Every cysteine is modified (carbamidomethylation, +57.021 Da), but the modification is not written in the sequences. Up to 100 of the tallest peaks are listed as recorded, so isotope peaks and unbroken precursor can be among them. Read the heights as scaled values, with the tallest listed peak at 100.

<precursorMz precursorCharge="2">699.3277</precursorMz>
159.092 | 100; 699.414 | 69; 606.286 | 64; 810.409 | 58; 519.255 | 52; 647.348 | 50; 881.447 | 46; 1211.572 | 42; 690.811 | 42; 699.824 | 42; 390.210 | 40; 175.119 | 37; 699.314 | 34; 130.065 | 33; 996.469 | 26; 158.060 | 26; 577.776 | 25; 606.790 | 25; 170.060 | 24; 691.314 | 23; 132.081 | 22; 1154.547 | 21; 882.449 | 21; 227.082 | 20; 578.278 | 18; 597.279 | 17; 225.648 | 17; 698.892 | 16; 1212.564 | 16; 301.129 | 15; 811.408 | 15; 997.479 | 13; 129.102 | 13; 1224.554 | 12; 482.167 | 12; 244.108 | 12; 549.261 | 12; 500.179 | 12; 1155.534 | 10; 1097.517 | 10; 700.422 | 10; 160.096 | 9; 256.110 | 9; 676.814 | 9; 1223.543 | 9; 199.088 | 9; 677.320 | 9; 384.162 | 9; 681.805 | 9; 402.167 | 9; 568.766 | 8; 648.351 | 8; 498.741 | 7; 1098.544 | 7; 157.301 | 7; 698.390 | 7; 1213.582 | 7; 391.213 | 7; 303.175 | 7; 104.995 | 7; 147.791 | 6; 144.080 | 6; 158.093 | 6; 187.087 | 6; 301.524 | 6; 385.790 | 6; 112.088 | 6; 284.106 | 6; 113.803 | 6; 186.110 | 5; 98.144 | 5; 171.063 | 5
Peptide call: WGGTDAYKESQR
Conf.: confident
PTMs: none; Theoretical neutral mass: 1396.6371 Da; Mass error: +2.6 ppm; Observed mass: 1396.641 Da
Ions assigned:
175.119  y1+ +R
303.175  y2+ +Q
390.210  y3+ +S
519.255  y4+ +E
647.348  y5+ +K
810.409  y6+ +Y
881.447  y7+ +A
996.469  y8+ +D
498.741  y8++
1097.517  y9+ +T
549.261  y9++
1154.547  y10+ +G
577.776  y10++
1211.572  y11+ +G
606.286  y11++
244.108  b2+ +WG
301.129  b3+ +G
1223.543  b11+
158.093  y1-NH3+
568.766  y10-H2O++
597.279  y11-H2O++
384.162  b4-H2O+
690.811  precursor-NH3++
112.088  immonium R-NH3
159.092  immonium W
160.096  immonium W isotope
391.213  y3+ isotope
578.278  y10++ isotope
606.790  y11++ isotope
648.351  y5+ isotope
691.314  precursor-NH3++ isotope
811.408  y6+ isotope
882.449  y7+ isotope
997.479  y8+ isotope
1224.554  b11+ isotope

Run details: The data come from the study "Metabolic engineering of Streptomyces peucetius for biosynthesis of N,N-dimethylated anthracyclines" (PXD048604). The biological source of the sample is Streptomyces peucetius subsp. caesius. The protein sample was treated with trypsin for digestion. Fragmentation was carried out by HCD, with Q Exactive HF as the instrument.